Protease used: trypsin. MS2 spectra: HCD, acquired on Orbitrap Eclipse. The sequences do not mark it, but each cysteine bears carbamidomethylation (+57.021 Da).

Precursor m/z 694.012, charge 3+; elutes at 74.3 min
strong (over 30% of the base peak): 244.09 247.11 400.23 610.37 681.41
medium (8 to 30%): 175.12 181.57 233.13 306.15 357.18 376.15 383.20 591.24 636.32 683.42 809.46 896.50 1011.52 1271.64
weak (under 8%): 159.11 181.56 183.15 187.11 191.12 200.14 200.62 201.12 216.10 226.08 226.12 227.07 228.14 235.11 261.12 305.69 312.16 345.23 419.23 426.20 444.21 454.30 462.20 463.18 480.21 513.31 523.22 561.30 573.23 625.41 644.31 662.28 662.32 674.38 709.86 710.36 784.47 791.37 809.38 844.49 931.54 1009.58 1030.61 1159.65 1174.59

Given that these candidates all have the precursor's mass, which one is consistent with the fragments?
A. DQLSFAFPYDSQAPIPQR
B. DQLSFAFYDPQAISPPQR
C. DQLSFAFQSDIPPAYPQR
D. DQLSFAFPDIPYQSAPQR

Option A.

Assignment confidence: 0.99
What each peak is: y5 610.37, y3 400.23, b2 244.09, y6 681.41, y11 1271.64, internal PYD 376.15, y9 1011.52, b3 357.18, y8 896.50, y1 175.12, internal PYDSQ 591.24, internal SFA 306.15, y11++ 636.32, y7 809.46, y3-NH3 383.20, internal PY-CO 233.13, b4-H2O 426.20, b7 809.38, y10 1174.59, b2-NH3 227.07, internal PY 261.12, internal SF 235.11, internal PYDSQA 662.28, a2 216.10, b7-H2O 791.37, b6 662.32, internal LS 201.12, y3++ 200.62, internal FPYD 523.22, y12++ isotope 710.36, b2-H2O 226.08, b6-H2O 644.31, internal LSFA 419.23, y5++ 305.69, b4 444.21, internal PQ 226.12, y4 513.31, internal PYDS 463.18, y12++ 709.86